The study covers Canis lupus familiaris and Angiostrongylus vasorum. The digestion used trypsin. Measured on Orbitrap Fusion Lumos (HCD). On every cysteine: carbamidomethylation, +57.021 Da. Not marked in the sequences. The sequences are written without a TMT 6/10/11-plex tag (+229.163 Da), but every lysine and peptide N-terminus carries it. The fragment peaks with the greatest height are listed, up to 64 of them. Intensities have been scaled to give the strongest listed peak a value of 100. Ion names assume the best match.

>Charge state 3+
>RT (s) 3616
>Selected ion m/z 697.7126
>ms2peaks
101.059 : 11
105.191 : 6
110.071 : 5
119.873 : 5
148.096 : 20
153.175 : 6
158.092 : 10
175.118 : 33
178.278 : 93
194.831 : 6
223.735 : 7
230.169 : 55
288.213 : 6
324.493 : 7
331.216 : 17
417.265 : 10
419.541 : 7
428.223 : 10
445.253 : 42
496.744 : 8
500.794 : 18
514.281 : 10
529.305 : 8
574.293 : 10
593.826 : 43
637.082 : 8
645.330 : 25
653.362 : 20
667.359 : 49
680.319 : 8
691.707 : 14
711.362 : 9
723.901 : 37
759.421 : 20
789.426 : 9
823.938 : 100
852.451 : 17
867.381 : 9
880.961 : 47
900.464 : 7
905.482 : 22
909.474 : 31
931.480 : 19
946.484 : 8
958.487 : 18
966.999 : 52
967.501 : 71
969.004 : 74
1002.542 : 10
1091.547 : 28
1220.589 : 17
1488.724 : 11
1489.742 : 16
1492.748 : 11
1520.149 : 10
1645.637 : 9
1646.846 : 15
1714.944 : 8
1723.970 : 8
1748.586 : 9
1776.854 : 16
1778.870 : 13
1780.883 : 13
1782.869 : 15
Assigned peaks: 175.118 y1 +R, 574.293 y6, 645.330 y7 +A, 905.482 y9 +FI, 1091.547 y11 +GE, 1220.589 y12 +E, 789.426 y13++ +K, 331.216 b1 +T, 514.281 b3 +NS[Dehydrated], 500.794 b5++ +KE, 529.305 b6++ +G, 593.826 b7++ +E, 667.359 b8++ +F, 723.901 b9++ +I, 759.421 b10++ +A, 823.938 b11++ +E, 852.451 b12++ +G, 880.961 b13++ +G, 909.474 b14++ +G, 158.092 y1-NH3, 428.223 y5-NH3, 900.464 b14-H2O++, 417.265 a2, 691.707 p-H2O+++, 230.169 whole tag
What it could be:
#1 TNS[Dehydrated]KEGEFIAEGGGVR (high)
Modifications: dehydration on S3; Molecular formula: C85[13C]8H149N23[15N]2O29; Theoretical neutral mass: 2090.1162 Da; Intensity explained: 48%; Observed mass: 2090.116 Da; Order taken from the database: N2-S3